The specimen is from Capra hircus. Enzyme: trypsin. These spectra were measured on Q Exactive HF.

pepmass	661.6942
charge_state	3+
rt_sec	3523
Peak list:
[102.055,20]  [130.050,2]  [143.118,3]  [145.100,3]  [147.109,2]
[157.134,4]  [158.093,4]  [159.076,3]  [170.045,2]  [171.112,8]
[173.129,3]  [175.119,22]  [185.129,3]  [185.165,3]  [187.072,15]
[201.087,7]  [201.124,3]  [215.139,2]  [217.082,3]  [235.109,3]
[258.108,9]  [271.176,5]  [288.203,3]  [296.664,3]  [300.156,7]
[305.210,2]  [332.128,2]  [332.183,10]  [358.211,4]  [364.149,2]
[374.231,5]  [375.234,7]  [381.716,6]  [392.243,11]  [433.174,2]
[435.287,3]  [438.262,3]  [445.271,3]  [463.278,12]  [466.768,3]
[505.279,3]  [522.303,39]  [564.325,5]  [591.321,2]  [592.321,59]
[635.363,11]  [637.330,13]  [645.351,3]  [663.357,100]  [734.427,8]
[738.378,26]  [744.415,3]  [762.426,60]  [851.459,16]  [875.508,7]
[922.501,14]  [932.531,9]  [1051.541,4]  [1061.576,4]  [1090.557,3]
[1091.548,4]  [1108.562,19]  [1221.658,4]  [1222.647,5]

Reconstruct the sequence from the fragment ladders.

For precursor m/z 661.6942 and charge 3+: neutral mass 1982.061 Da.

Reading the y ions from the C-terminus, with water plus a proton (19.018) as the start:
y1 175.119: +156.101 = R
y2 288.203: +113.084 = L/I
y3 375.234: +87.031 = S
y4 522.303: +147.069 = F
y5 637.330: +115.027 = D
y6 738.378: +101.048 = T
y7 851.459: +113.081 = L/I
y8 922.501: +71.042 = A
y9 1051.541: +129.040 = E
y10 1108.562: +57.021 = G
y11 1221.658: +113.096 = L/I
The gap from the last y ion to the whole peptide (MH+) is 761.41, which corresponds to a gap of unknown composition

We read the b series from the N-terminus, starting from a proton (1.007):
b1 392.243: +391.236 = S with the terminal +304.21
b2 463.278: +71.035 = A
b3 592.321: +129.043 = E
b4 663.357: +71.036 = A
b5 762.426: +99.069 = V
b6 875.508: +113.082 = L/I
b7 932.531: +57.023 = G
b8 1061.576: +129.045 = E

The sequence assigned to this spectrum is [iTRAQ8plex]-SAEAVLGEALTDFSLR, and its computed mass is 1982.063 Da. The ladders do not distinguish L from I.

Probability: 99%
Matched peaks:
ion	m/z
y1	175.119
y2	288.203
y3	375.234
y4	522.303
y5	637.330
y6	738.378
y7	851.459
y8	922.501
y9	1051.541
y10	1108.562
y11	1221.658
b1	392.243
b2	463.278
b3	592.321
b4	663.357
b5	762.426
b6	875.508
b7	932.531
b8	1061.576
y1-NH3	158.093
y2-NH3	271.176
y3-NH3	358.211
y4-NH3	505.279
y10-H2O	1090.557
y10-NH3	1091.548
b2-H2O	445.271
b4-H2O	645.351
b5-H2O	744.415
a2	435.287
a3	564.325
a4	635.363
int(AV-CO)	143.118
int(AL-CO)	157.134
int(GE-CO)	159.076
int(AV)	171.112
int(SL-CO)	173.129
int(AL)	185.129
int(GE)	187.072
int(AE)	201.087
int(SL)	201.124
int(LT)	215.139
int(TD)	217.082
int(FS)	235.109
int(GEA)	258.108
int(EAV)	300.156
int(TDF)	364.149
immonium E	102.055
tag ion	305.210